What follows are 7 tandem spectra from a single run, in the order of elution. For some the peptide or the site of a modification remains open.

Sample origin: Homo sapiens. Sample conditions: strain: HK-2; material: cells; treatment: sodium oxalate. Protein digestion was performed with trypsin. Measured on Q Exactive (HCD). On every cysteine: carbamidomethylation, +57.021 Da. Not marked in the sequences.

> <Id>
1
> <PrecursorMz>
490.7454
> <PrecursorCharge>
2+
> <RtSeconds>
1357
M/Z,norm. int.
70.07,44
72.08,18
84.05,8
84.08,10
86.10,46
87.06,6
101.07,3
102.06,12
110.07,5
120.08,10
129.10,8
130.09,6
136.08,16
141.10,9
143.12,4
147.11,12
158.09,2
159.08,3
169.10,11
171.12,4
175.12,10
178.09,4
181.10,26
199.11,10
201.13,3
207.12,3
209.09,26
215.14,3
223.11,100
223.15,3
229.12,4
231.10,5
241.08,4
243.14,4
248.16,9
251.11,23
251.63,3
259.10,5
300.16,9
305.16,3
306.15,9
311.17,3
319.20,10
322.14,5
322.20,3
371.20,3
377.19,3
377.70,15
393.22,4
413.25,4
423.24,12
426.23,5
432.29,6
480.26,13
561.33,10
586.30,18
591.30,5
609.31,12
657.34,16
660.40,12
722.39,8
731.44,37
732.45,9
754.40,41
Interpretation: EEIESAFR
Estimated probability: 0.85
Other contenders: other - 0.15
Calculated mass: 979.4611 Da; Mass error: +15.5 ppm; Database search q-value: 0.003; Specificity: one end was not made by the enzyme
Ions assigned:
86.10 Imm-L/I
480.26 y4
609.31 y5
102.06 a1
120.08 Imm-F
175.12 y1
84.05 Imm-E-H2O
722.39 y6
231.10 a2
259.10 b2
426.23 y7++
591.30 y5-H2O
241.08 b2-H2O
305.16 y2-NH3
158.09 y1-NH3

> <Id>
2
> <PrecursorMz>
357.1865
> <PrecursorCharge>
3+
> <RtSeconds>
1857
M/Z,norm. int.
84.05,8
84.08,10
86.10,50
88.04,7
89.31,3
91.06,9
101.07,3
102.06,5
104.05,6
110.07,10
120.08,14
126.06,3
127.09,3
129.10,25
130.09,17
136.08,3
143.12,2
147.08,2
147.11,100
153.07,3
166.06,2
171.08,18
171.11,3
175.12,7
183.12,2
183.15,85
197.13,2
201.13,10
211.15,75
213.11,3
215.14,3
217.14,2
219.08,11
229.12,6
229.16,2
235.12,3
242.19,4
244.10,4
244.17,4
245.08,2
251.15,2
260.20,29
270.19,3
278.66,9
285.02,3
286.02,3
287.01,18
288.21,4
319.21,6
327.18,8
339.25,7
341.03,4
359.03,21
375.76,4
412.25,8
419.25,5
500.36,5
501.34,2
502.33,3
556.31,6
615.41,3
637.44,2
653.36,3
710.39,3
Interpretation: DMLGPHMLR
Estimated probability: 0.90
Other contenders: n/a
Calculated mass: 1068.5209 Da; Mass error: +15.7 ppm; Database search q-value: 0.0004; Specificity: one end was not made by the enzyme
Ions assigned:
86.10 Imm-L/I
219.08 a2
110.07 Imm-H
278.66 y4++
412.25 y7++
327.18 y5++
175.12 y1
88.04 a1
104.05 Imm-M
556.31 y4
419.25 y3
288.21 y2
710.39 y6
653.36 y5

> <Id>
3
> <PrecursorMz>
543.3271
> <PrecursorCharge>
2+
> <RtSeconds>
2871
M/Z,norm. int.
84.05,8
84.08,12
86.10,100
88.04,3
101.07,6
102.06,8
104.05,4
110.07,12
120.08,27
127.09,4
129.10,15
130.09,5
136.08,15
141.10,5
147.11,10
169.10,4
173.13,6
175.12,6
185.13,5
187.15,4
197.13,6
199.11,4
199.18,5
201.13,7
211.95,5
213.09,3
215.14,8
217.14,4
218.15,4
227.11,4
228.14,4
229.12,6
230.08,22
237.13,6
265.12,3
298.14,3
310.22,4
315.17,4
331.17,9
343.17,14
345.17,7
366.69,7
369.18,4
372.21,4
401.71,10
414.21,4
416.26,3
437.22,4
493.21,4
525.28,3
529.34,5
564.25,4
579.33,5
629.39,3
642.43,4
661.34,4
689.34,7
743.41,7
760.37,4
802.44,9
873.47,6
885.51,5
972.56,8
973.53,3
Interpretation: ISDQLLQIR
Estimated probability: 0.80
Other contenders: other - 0.20
Ions assigned:
86.10 Imm-L/I
972.56 y8
84.05 Imm-Q-NH3
201.13 b2
173.13 a2
175.12 y1
101.07 Imm-Q
885.51 y7
529.34 y4
642.43 y5
298.14 b3-H2O
88.04 Imm-D
416.26 y3

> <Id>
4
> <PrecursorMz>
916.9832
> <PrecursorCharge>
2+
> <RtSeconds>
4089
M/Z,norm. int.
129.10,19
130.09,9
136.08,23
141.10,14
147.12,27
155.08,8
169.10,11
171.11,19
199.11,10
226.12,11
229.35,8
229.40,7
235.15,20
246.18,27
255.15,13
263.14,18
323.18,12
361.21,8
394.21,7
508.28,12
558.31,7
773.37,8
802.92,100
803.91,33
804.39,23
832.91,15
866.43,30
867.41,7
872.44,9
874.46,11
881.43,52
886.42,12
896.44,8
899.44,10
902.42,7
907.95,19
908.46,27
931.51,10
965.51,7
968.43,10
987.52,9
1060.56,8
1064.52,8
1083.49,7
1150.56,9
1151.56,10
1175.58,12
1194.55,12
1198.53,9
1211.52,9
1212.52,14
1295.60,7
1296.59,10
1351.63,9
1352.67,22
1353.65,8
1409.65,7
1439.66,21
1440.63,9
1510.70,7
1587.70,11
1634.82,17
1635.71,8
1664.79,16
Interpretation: no peptide assigned

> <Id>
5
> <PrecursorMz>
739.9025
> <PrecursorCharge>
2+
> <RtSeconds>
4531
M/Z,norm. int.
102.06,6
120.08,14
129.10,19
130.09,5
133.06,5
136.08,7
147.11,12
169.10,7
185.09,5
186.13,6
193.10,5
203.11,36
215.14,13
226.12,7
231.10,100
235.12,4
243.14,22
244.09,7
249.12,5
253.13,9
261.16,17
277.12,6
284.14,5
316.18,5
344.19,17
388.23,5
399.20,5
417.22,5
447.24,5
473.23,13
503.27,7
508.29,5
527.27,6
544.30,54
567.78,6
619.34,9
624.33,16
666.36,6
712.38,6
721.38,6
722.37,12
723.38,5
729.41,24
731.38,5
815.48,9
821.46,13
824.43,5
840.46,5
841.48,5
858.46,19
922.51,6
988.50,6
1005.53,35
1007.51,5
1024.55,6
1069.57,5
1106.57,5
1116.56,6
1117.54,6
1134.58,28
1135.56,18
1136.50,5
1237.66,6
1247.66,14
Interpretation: FPQYQPVVMLEK
Estimated probability: 0.35
Other contenders: TKEVYELLDSPGK - 0.10; other - 0.55
Ions assigned under the best match:
129.10 y1-H2O
120.08 Imm-F
147.11 y1
815.48 y7
619.34 y5
136.08 Imm-Y
666.36 y11++
102.06 Imm-E
731.38 precursor-NH3++
130.09 y1-NH3

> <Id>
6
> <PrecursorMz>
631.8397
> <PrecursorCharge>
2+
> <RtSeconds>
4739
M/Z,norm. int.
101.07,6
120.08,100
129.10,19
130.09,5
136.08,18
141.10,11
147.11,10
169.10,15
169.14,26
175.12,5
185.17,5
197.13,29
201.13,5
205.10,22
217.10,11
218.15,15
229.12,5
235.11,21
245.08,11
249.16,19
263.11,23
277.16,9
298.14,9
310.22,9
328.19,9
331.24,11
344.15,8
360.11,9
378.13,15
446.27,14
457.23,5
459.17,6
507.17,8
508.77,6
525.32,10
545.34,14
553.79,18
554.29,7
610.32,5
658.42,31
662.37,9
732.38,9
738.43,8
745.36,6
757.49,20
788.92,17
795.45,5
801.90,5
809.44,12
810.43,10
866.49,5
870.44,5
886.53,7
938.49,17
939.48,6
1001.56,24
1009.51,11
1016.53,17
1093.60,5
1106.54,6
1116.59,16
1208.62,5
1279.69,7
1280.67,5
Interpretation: GVPAEFSIWTR
Estimated probability: 0.90
Other contenders: n/a
Calculated mass: 1261.6455 Da; Mass error: +15.3 ppm; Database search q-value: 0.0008; Specificity: one end was not made by the enzyme
Ions assigned:
120.08 Imm-F
129.10 a2
553.79 y9++
938.49 y7
809.44 y6
1009.51 y8
662.37 y5
298.14 int PAE
1106.54 y9
175.12 y1

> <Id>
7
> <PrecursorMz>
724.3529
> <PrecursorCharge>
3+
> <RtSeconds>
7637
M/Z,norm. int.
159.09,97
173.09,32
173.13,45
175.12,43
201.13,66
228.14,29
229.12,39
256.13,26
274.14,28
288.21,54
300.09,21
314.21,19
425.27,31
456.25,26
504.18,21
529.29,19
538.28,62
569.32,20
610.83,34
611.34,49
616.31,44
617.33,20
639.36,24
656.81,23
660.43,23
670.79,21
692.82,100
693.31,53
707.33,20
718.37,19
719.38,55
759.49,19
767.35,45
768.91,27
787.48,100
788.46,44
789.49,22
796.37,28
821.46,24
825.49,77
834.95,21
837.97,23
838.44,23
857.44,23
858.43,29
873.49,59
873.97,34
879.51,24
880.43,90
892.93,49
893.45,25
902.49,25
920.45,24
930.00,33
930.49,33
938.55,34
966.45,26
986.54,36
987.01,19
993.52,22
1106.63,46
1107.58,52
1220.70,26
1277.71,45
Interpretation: DSDWMVCGGGPALTLWHLR
Estimated probability: 0.99
Other contenders: n/a
Calculated mass: 2170.0088 Da; Mass error: +12.9 ppm; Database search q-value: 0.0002; Specificity: one end was not made by the enzyme
Ions assigned:
159.09 Imm-W
825.49 y6
538.28 int TLWH
719.38 y13++
611.34 y4
1106.63 y9
1277.71 y12
175.12 y1
938.55 y7
425.27 y3
768.91 y14++
1220.70 y11
639.36 y12++
300.09 b3-H2O
504.18 b4